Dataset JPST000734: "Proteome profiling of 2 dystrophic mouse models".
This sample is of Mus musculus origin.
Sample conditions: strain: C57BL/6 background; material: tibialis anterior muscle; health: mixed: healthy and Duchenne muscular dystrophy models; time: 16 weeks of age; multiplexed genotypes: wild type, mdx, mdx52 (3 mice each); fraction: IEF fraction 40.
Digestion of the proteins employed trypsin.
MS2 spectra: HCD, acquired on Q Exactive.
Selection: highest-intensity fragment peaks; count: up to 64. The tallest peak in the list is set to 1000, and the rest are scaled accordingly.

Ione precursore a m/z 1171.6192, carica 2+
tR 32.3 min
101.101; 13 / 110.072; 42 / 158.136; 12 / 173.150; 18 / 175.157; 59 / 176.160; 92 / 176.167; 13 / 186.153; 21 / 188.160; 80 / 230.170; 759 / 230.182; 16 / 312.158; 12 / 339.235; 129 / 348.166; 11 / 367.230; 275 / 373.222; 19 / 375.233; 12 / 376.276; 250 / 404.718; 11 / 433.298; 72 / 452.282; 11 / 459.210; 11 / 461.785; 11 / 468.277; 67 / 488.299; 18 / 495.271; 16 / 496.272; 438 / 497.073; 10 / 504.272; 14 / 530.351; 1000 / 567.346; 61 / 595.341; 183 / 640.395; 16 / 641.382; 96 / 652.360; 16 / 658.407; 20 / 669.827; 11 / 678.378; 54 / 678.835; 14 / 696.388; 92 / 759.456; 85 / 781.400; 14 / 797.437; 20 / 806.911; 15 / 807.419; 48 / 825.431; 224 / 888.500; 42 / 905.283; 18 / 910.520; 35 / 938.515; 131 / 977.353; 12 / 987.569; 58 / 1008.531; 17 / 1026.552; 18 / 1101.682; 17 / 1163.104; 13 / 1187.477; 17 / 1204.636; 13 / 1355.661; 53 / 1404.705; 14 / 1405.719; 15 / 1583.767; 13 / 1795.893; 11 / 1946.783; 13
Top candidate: [TMT6plex]-HEVTEISNTDVETQPGK[TMT6plex] (very strong, 99%)
Modified residues: a TMT 6/10/11-plex tag on the N-terminus and a TMT 6/10/11-plex tag on K17; Error: +3.0 ppm; Matched intensity: 86%; Cleavages seen: 13 of 16; Protein's organism: Mus musculus
Peak labels:
y3 530.351
tag ion 230.170
b2 496.272
b1 367.230
y1 376.276
b5 825.431
b3 595.341
b6 938.515
a1 339.235
y4-17 641.382
b4 696.388
y5 759.456
y2 433.298
a2 468.277
a3 567.346
y7 987.569
b4-18 678.378
b10 1355.661
b5-18 807.419
imm(H) 110.072
y6 888.500
a6 910.520
y4 658.407
a5 797.437
y4-18 640.395
p-17(2+) 1163.104
b12 1583.767
internal-EVTE 459.210
b10-17(2+) 669.827